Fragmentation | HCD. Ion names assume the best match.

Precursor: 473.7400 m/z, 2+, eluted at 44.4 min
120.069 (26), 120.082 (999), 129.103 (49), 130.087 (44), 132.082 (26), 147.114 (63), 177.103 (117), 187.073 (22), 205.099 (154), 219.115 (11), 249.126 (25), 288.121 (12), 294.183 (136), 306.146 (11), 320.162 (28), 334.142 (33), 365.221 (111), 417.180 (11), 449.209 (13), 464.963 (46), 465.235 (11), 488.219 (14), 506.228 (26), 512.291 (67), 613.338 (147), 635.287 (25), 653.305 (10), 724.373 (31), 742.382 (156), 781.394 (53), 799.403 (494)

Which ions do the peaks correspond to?
147.114,y1 +K
294.183,y2 +F
365.221,y3 +A
512.291,y4 +F
613.338,y5 +T
742.382,y6 +E
799.403,y7 +G
205.099,b2 +FG
334.142,b3 +E
129.103,y1-H2O
130.087,y1-NH3
724.373,y6-H2O
781.394,y7-H2O
417.180,b4-H2O
635.287,b6-H2O
177.103,a2
306.146,a3
187.073,GE internal
219.115,FA internal
249.126,TF internal
288.121,GET internal
320.162,TFA internal
449.209,ETFA internal
120.082,immonium F

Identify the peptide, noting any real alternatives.
#1 FGETFAFK (prob. 0.99)

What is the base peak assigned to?
For m/z 120.082, the assignment is immonium F: the immonium ion of phenylalanine.

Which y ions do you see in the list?
y1, y2, y3, y4, y5, y6 and y7.

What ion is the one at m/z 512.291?
The ion y4 gives the peak at m/z 512.291; it corresponds to the last 4 residues (FAFK), charge 1+.